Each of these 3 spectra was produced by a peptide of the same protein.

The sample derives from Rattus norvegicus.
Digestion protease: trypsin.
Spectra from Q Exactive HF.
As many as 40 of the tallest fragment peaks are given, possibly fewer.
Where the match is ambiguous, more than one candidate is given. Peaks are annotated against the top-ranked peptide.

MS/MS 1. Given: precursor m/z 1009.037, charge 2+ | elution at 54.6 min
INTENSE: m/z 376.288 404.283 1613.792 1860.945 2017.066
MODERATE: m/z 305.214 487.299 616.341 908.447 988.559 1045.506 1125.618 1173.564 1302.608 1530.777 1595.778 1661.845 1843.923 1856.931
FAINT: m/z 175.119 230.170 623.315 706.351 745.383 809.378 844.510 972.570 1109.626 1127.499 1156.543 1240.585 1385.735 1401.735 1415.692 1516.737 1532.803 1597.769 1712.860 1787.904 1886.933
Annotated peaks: 175.119 = y1+, 305.214 = cleaved tag, 376.288 = a1+, 404.283 = b1+, 487.299 = y4+, 616.341 = y5+, 706.351 = int. PTLEQH, 745.383 = y6+, 844.510 = b5+, 908.447 = y7+, 972.570 = b6+, 1045.506 = y8+, 1109.626 = b7+, 1156.543 = y9-NH3+, 1173.564 = y9+, 1302.608 = y10+, 1401.735 = b9+, 1415.692 = y11+, 1516.737 = y12+, 1530.777 = b10+, 1595.778 = y13-H2O+, 1613.792 = y13+, 2017.066 = prec+
Best match: (tmtpro)-VPTLEQHYEELQAR
P(correct): 99%
Other candidates: nothing close

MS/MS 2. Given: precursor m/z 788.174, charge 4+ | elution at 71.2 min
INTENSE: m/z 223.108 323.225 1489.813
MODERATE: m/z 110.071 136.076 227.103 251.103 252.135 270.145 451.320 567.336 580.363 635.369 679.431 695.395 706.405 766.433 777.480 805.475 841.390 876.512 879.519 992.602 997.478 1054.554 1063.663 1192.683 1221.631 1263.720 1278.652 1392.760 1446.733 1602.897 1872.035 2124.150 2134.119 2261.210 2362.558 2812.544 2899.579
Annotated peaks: 110.071 = imm. H, 227.103 = int. PE, 252.135 = int. PAT-H2O, 270.145 = int. PAT, 567.336 = y5+, 635.369 = b3+, 695.395 = y6+, 706.405 = b4+, 766.433 = y7+, 777.480 = a5+, 805.475 = b5+, 876.512 = b6+, 879.519 = y8+, 992.602 = y9+, 1192.683 = y11+, 1221.631 = b9+, 1263.720 = y12+, 1278.652 = b10+, 1392.760 = y13+, 1446.733 = b12+, 1489.813 = y14+, 1602.897 = y15+, 1872.035 = y18+
Best match: (tmtpro)-TQTAVASEEGPATLPEAEALLAQHAALR
P(correct): 99%
Other candidates: nothing close

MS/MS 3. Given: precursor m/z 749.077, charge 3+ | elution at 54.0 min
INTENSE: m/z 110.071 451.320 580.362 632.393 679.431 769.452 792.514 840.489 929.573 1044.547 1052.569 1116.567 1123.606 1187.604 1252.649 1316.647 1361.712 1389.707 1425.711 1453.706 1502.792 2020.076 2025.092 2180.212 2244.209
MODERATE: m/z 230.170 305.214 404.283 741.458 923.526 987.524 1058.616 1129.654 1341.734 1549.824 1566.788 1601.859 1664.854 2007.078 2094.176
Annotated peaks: 110.071 = imm. H, 305.214 = cleaved tag, 404.283 = b1+, 451.320 = y1+, 580.362 = y2+, 632.393 = b3+, 679.431 = y3+, 741.458 = a4+, 769.452 = b4+, 792.514 = y4+, 840.489 = b5+, 923.526 = b6-CH4SO+, 929.573 = y5+, 987.524 = b6+, 1052.569 = b7-CH4SO+, 1058.616 = y6+, 1116.567 = b7+, 1123.606 = b8-CH4SO+, 1129.654 = y7+, 1187.604 = b8+, 1252.649 = b9-CH4SO+, 1316.647 = b9+, 1341.734 = y9-CH4SO+, 1389.707 = b10-CH4SO+, 1425.711 = a10+, 1453.706 = b10+, 1502.792 = b11-CH4SO+, 1549.824 = y11-CH4SO+, 1566.788 = b11+, 1601.859 = b12-CH4SO+, 1664.854 = y12-CH4SO+
Best match: (tmtpro)-VLDHAM(ox)EAEHLVEK(tmtpro)
P(correct): 99%
Other candidates: nothing close

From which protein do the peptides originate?
Spectrin beta chain, non-erythrocytic 2 (Sptbn2, Q9QWN8).